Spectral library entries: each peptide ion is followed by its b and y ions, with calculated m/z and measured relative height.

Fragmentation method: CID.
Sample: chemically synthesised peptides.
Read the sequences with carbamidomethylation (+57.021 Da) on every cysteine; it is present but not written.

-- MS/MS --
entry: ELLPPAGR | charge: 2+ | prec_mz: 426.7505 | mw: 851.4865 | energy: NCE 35
m/z          Int.         ion
======================================
175.119      1            y1
232.140      4            y2
243.134      10           b2
249.145      100          y5++
303.178      1            y3
305.687      7            y6++
356.218      22           b3
400.230      14           y4
453.271      1            b4
497.283      63           y5
610.367      9            y6

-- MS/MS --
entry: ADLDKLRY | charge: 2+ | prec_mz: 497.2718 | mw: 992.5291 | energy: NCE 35
m/z          Int.         ion
======================================
182.081      3            y1
187.071      22           b2
272.142      4            b5++
290.184      9            y4++
300.155      12           b3
338.182      26           y2
347.698      13           y5++
404.240      100          y6++
406.735      58           b7++
415.182      16           b4
451.266      43           y3
543.277      3            b5
579.361      62           y4
656.361      7            b6
694.388      91           y5
807.472      17           y6
812.462      1            b7

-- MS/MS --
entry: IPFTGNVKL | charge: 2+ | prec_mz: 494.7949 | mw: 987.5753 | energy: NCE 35
m/z          Int.         ion
======================================
211.144      4            b2
260.197      3            y2
358.213      2            b3
389.727      5            y7++
429.248      12           b8++
438.253      100          y8++
459.260      2            b4
530.330      5            y5
631.377      8            y6
729.393      13           b7
778.446      20           y7
857.488      3            b8
875.499      12           y8

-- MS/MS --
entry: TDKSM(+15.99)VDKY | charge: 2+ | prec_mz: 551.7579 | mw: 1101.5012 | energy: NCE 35
m/z          Int.         ion
======================================
182.081      11           y1
217.082      5            b2
310.176      45           y2
345.177      11           b3
397.173      5            b7++
425.203      18           y3
432.209      3            b4
443.721      92           y7++
461.221      39           b8++
501.234      21           y8++
524.271      16           y4
579.244      13           b5
671.307      5            y5
678.313      32           b6
758.339      50           y6
793.340      100          b7
886.434      18           y7
921.435      21           b8

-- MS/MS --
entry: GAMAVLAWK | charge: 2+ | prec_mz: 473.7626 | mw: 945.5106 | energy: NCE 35
m/z          Int.         ion
======================================
147.113      4            y1
260.106      13           b3
331.143      22           b4
333.192      23           y2
404.229      33           y3
409.733      100          y7++
430.212      29           b5
445.252      3            y8++
517.313      41           y4
543.296      29           b6
614.333      23           b7
616.382      49           y5
687.419      51           y6
800.412      19           b8
818.459      17           y7

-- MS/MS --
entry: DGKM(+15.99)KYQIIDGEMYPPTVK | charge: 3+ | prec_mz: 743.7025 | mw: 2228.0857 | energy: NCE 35
m/z          Int.         ion
======================================
246.181      2            y2
301.151      3            b3
347.229      2            y3
352.703      3            y6++
370.176      3            b6++
418.223      3            y7++
434.205      4            b7++
444.282      7            y4
448.186      2            b4
482.744      8            y8++
490.747      13           b8++
511.255      4            y9++
541.334      92           y5
547.289      40           b9++
568.768      4            y10++
576.281      10           b5
604.803      60           b10++
625.310      5            y11++
633.313      11           b11++
681.852      5            y12++
697.835      25           b12++
704.398      100          y6
763.355      25           b13++
827.413      4            y14++
835.438      59           y7
844.887      71           b14++
867.403      10           b7
891.461      4            y15++
893.413      7            b15++
941.939      2            b16++
964.481      20           y8
980.487      11           b8
992.463      10           b17++
1021.502     47           y9
1029.026     4            y17++
1041.997     23           b18++
1093.571     5            b9
1136.529     53           y10
1208.598     2            b10
1249.613     15           y11
1362.697     2            y12